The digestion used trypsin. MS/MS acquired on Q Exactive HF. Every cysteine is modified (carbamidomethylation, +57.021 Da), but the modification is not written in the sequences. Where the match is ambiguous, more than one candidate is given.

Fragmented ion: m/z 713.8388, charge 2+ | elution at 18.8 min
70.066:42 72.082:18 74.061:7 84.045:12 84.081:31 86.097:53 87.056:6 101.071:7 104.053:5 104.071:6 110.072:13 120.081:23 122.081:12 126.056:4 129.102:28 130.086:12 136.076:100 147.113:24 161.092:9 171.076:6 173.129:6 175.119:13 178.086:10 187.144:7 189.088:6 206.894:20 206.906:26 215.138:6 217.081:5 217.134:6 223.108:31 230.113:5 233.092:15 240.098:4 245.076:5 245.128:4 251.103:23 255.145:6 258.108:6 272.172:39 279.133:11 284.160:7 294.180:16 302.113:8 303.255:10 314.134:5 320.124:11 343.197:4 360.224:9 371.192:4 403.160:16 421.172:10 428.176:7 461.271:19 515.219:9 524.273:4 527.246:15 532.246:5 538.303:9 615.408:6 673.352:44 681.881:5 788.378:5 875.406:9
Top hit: YTSSISDPDTNVK [0.75]; YSTSISDPDTNVK [0.20]
The order of two neighbouring residues is in doubt.
Observed mass: 1425.663 Da
Peak labels for the leading candidate: 136.076 [imm Y]; 86.097 [imm L/I]; 673.352 [y6]; 70.066 [imm P]; 84.081 [imm K-NH3]; 129.102 [y1-H2O]; 147.113 [y1]; 461.271 [y4]; 72.082 [imm V]; 527.246 [PDTNV internal]; 130.086 [y1-NH3]; 421.172 [b4-H2O]; 875.406 [y8]; 360.224 [y3]; 428.176 [PDTN internal]; 74.061 [imm T]; 87.056 [imm N]; 788.378 [y7]; 314.134 [PDT internal]; 343.197 [y3-NH3]